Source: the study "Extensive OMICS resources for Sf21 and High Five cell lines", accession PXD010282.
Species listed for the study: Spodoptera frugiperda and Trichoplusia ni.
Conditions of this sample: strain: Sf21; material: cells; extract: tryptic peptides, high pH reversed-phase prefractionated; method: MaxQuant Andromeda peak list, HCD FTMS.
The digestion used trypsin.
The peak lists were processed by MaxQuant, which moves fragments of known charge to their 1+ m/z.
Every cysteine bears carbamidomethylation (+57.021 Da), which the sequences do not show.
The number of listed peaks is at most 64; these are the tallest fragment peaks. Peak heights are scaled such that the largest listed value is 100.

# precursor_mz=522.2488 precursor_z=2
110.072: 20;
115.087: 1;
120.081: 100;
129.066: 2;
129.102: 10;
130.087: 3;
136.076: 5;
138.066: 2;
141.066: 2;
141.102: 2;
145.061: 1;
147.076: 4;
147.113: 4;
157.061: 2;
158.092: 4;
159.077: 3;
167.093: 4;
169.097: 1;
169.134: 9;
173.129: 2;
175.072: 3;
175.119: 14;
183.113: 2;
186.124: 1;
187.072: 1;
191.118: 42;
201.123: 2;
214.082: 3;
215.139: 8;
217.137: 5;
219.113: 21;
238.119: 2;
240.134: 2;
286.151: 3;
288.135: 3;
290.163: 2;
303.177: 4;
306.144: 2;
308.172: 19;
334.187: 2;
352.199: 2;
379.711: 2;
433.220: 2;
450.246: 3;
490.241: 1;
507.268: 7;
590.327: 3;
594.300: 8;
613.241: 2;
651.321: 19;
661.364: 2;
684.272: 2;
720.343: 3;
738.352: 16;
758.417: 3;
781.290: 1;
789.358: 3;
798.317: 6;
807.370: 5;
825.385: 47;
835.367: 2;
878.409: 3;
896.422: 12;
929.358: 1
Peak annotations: 175.119 is y1 +R; 303.177 is y3 +GA; 450.246 is y4 +F; 507.268 is y5 +G; 594.300 is y6 +S; 651.321 is y7 +G; 738.352 is y8 +S; 825.385 is y9 +S; 896.422 is y10 +A; 219.113 is b2 +FA; 306.144 is b3 +S; 158.092 is y1-17; 286.151 is y3-17; 433.220 is y4-17; 490.241 is y5-17; 720.343 is y8-18; 807.370 is y9-18; 878.409 is y10-18; 288.135 is b3-18; 191.118 is a2; 129.066 is GA internal; 141.066 is AS-18 internal; 145.061 is SG internal; 147.076 is SS-28 internal; 157.061 is SS-18 internal; 159.077 is AS internal; 175.072 is SS internal; 120.081 is imm(F)
Leading candidate: FASSGSGFGAR
ID confidence: 99%
Close rivals: none found
PTMs: none
Calculated mass: 1042.4832 Da
Observed mass: 1042.483 Da